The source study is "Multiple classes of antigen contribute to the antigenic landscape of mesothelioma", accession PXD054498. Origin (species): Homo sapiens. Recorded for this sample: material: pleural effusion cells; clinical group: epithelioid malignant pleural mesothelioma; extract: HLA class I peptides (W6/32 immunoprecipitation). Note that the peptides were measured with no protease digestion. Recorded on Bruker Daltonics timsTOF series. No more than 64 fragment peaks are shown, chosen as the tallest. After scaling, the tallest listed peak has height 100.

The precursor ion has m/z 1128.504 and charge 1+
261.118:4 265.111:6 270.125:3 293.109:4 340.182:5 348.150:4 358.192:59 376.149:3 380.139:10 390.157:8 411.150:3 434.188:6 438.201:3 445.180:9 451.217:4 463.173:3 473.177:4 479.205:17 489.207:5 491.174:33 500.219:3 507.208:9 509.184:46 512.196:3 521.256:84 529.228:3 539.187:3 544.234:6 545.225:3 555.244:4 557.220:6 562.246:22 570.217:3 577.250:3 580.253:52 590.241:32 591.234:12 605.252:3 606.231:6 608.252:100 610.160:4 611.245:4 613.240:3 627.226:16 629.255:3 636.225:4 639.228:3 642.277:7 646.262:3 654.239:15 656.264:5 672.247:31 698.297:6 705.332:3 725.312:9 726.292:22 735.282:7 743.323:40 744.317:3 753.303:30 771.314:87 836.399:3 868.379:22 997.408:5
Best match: EYTDVYPEI
Confidence in the match: confident, 99%
Formula: C52H73N9O19 | Explained intensity: 68% | Backbone bonds with an ion: 5 of 8 | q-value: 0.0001 | Order not fixed by the main ion series: E1-Y2, T3-D4, P7-E8
Explained peaks: 358.192: y3+ +PEI, 521.256: y4+ +Y, 836.399: y7+ +TDV, 293.109: b2+ +EY, 509.184: b4+ +TD, 608.252: b5+ +V, 771.314: b6+ +Y, 997.408: b8+ +PE, 340.182: y3-H2O+, 491.174: b4-H2O+, 590.241: b5-H2O+, 753.303: b6-H2O+, 580.253: a5+, 743.323: a6+, 261.118: internal YP, 380.139: internal YTD, 390.157: internal YPE, 479.205: internal YTDV, 591.234: b5-H2O+ 13C, 744.317: a6+ 13C